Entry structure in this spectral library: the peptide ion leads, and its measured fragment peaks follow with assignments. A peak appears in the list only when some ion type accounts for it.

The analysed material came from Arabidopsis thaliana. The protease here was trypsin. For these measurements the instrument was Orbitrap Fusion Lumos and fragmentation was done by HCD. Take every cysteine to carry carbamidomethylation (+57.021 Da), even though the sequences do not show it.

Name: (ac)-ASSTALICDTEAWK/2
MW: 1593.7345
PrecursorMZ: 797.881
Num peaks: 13
147.112 48 y(1)
159.091 22 imm(W)
201.086 25 b(2)
270.108 21 b(3)-H2O
333.191 27 y(2)
371.155 57 b(4)-H2O
404.230 24 y(3)
442.193 100 b(5)-H2O
460.204 42 b(5)
909.374 51 y(7)
1022.460 55 y(8)
1135.548 33 y(9)
1206.582 22 y(10)
Confidence: highly likely, 90%

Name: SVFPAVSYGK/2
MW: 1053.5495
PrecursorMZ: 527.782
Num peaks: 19
120.081 100 imm(F)
129.103 26 y(1)-H2O
136.076 13 imm(Y)
147.113 12 y(1)
159.113 82 a(2)
169.098 12 b(2)-H2O
186.124 11 y(2)-H2O
187.108 61 b(2)
217.135 10 int FP-CO
245.130 7 int FP
268.167 7 int PAV
361.200 80 y(7)²⁺
367.200 9 y(3)
434.734 31 y(8)²⁺
454.232 21 y(4)
553.301 14 y(5)
624.338 23 y(6)
721.392 77 y(7)
868.460 32 y(8)
Confidence: almost certain, 99%